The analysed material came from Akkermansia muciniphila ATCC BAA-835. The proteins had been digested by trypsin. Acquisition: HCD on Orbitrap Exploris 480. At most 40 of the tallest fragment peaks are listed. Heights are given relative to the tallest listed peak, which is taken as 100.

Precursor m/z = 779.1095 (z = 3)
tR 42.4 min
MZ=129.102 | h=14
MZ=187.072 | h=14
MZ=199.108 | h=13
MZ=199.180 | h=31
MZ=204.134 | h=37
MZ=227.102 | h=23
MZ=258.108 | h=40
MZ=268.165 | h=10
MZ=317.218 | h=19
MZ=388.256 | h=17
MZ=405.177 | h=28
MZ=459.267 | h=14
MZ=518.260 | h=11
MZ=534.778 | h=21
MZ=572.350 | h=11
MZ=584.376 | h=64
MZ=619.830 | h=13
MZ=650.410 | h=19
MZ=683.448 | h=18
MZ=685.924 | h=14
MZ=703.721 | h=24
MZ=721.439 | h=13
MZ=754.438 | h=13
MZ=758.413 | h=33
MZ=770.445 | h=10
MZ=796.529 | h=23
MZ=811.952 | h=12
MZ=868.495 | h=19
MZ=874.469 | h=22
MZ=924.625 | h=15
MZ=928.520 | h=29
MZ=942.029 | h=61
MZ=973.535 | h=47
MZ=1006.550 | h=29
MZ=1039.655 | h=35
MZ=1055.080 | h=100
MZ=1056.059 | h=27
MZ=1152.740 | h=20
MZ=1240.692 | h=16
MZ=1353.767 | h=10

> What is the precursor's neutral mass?
It is 2334.307 Da, since (m/z − 1.00728) × 3 gives that value.

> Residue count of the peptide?
A total of 21 residues.

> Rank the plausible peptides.
LIPEFIDRPNVLGIGEIGLNR
How sure: confident, 99%

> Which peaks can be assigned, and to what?
a2 199.180, y4 459.267, y5 572.350, y19 3+ 703.721, y14 2+ 754.438, y7 758.413, y15 2+ 811.952, y16 2+ 868.495, y9 928.520, y17 2+ 942.029, y18 2+ 1006.550, y19 2+ 1055.080
Probable co-eluting peptide: DAAFLDKLVPVALGK (2+, m/z 778.96): b2 187.072, y2 204.134, b3 258.108, y3 317.218, y4 388.256, b4 405.177, b5 518.260, y6 584.376, y7 683.448, y8 796.529, b8 874.469, y9 924.625, b9 973.535, y10 1039.655, y11 1152.740, b12 1240.692